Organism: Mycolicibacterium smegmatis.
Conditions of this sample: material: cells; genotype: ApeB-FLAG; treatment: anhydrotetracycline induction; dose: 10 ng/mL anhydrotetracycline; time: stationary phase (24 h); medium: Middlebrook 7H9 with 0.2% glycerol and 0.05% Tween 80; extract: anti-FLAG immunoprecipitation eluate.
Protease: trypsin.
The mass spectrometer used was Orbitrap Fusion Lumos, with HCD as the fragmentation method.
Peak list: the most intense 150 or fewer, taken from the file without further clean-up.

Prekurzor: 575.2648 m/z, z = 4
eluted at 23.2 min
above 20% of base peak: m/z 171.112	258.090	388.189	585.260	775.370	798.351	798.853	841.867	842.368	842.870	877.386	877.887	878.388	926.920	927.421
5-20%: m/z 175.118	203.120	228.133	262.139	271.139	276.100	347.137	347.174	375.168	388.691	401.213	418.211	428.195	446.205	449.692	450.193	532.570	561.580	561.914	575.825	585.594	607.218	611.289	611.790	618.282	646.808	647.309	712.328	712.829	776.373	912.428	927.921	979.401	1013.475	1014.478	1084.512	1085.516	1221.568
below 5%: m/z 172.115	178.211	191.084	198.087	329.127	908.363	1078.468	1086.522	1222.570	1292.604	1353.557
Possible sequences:
1) VAGSMVASGDMAHATHPNYPER (very high)
PTMs: none
Cleavages seen: 15 of 21
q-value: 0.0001
Source protein: Probable M18 family aminopeptidase 2 (apeB, I7FLC6)
Protein's organism: Mycolicibacterium smegmatis
Neutral mass: 2297.030 Da
Order not shown by the fragments: V1-A2, S4-M5, G9-D10, P17-Y19, P20-E21
Fragment ions: 171.112 = b2, 172.115 = b2 iso1, 175.118 = y1, 228.133 = b3, 258.090 = int(GSM-H2O), 276.100 = int(GSM), 347.137 = int(AGSM), 375.168 = int(PNY), 388.189 = y6^2, 388.691 = y6^2 iso1, 401.213 = y3, 418.211 = a5, 428.195 = b5-H2O, 446.205 = b5, 532.570 = y14^3, 561.580 = y15^3, 561.914 = y15^3 iso1, 585.260 = y16^3, 585.594 = y16^3 iso1, 611.289 = y10^2, 611.790 = y10^2 iso1, 618.282 = y17^3, 646.808 = y11^2, 647.309 = y11^2 iso1, 712.328 = y12^2, 712.829 = y12^2 iso1, 775.370 = y6, 776.373 = y6 iso1, 798.351 = y14^2, 798.853 = y14^2 iso1, 841.867 = y15^2, 842.368 = y15^2 iso1, 842.870 = y15^2 iso2, 877.386 = y16^2, 877.887 = y16^2 iso1, 878.388 = y16^2 iso2, 912.428 = y7, 926.920 = y17^2, 927.421 = y17^2 iso1, 927.921 = y17^2 iso2, 1013.475 = y8, 1014.478 = y8 iso1, 1084.512 = y9, 1085.516 = y9 iso1, 1086.522 = y9 iso2, 1221.568 = y10, 1222.570 = y10 iso1, 1292.604 = y11